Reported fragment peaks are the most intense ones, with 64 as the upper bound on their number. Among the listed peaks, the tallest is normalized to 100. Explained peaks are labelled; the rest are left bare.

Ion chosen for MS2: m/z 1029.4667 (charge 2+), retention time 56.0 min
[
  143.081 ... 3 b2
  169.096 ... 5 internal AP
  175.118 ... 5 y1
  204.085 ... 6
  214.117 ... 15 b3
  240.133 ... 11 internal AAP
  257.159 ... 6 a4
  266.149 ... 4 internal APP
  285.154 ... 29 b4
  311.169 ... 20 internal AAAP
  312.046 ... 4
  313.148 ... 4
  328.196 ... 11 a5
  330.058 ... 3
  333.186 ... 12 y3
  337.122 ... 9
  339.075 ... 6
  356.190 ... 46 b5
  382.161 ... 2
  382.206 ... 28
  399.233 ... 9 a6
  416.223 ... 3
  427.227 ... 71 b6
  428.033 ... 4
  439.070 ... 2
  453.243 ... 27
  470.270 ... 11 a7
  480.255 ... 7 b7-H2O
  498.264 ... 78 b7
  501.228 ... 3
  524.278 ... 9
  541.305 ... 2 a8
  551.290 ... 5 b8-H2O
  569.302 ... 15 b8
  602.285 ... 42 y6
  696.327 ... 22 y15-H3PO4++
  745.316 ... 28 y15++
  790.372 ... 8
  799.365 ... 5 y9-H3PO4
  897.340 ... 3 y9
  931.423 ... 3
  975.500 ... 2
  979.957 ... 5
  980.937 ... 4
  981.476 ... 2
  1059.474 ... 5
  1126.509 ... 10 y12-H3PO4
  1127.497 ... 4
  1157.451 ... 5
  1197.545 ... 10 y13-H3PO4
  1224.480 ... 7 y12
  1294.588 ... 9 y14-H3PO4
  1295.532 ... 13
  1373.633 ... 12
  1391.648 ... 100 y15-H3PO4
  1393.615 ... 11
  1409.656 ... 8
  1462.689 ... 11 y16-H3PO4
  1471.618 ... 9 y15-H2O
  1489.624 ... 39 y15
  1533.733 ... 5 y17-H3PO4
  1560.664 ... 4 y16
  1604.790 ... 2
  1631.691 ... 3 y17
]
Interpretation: AAAAAAAAPPAPTEGAS(+79.97)PGDSAR
Conf.: 0.99
Molecular formula: C82H133N26O34P
Calculated monoisotopic mass: 2056.9215 Da
Intensity explained: 78%
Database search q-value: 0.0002
Order taken from the database: P9-A11, P12-E14, G15-S17, P18-D20, S21-A22

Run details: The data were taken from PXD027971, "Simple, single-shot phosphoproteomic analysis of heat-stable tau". Species listed for the study: Macaca mulatta and Rattus norvegicus. Experimental condition: material: dorsolateral prefrontal cortex; time: 25.3 years of age; age group: aged; extract: heat-stable fraction, TiO2 phosphopeptide enrichment. The proteins had been digested by trypsin. Acquisition instrument: Q Exactive.